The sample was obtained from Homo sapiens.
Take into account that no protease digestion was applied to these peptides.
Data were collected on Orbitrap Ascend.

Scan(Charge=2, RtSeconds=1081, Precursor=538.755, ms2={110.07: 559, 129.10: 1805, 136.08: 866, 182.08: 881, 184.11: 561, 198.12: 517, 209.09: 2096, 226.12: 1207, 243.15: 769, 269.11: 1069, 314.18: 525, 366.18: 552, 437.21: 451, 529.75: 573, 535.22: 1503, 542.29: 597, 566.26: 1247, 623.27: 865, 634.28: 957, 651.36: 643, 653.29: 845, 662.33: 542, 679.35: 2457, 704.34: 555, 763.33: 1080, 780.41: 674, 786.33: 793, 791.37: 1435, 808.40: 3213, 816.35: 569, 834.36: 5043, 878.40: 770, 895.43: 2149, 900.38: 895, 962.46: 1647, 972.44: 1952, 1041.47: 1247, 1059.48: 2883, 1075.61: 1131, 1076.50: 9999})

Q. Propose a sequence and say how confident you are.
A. NKAEVHESY - 0.99

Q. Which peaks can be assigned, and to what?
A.
182.08,y1+
269.11,y2+
535.22,y4+
634.28,y5+
763.33,y6+
834.36,y7+
962.46,y8+
243.15,b2+
314.18,b3+
542.29,b5+
679.35,b6+
808.40,b7+
895.43,b8+
816.35,y7-H2O+
226.12,b2-NH3+
662.33,b6-NH3+
791.37,b7-NH3+
878.40,b8-NH3+
651.36,a6+
529.75,precursor-H2O++
1076.50,precursor+
366.18,internal-EVH
437.21,internal-AEVH
110.07,Imm-H
136.08,Imm-Y

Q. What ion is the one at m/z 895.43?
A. The ion observed at m/z 895.43 is b8+. It represents the first 8 residues (NKAEVHES), charge 1+.

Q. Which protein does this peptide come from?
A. Peroxisomal acyl-coenzyme A oxidase 1 (ACOX1, Q15067), residues 642 to 650.